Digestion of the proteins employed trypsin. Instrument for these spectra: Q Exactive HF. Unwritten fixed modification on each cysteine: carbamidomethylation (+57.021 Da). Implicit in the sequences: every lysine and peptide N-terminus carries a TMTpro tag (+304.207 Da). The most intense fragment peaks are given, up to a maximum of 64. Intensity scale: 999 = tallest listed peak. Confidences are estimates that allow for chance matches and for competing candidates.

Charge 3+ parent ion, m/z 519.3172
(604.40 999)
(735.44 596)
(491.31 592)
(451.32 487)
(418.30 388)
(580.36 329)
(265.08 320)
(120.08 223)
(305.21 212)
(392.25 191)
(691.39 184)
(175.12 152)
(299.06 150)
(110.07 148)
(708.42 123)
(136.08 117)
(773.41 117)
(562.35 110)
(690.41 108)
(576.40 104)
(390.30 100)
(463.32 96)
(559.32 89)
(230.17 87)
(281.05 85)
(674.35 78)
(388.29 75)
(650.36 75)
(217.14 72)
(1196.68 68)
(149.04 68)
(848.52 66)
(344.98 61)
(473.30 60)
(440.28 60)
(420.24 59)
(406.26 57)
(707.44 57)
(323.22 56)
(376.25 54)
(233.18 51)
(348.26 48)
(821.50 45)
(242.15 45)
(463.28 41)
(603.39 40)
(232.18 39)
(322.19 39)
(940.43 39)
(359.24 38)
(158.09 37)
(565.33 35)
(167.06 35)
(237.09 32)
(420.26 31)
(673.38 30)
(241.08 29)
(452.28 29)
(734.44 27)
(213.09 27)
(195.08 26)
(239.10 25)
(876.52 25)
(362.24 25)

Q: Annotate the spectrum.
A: 604.40: b3; 735.44: b4; 491.31: b2; 451.32: y1; 580.36: y2; 305.21: whole tag; 392.25: b1; 691.39: y3-NH3; 708.42: y3; 562.35: y2-H2O; 690.41: y3-H2O; 576.40: a3; 463.32: a2; 848.52: b5; 473.30: b2-H2O; 707.44: a4; 821.50: y4; 242.15: internal-LQ

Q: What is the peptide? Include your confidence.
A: SVIMLQEK, probability 99%

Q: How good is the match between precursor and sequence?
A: Theoretical m/z = 519.3173, thus error = -0.2 ppm.

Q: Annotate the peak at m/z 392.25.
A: m/z 392.25 corresponds to b1, i.e. the first residue (S), charge 1+.

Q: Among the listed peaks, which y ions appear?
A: y1, y2, y3 and y4.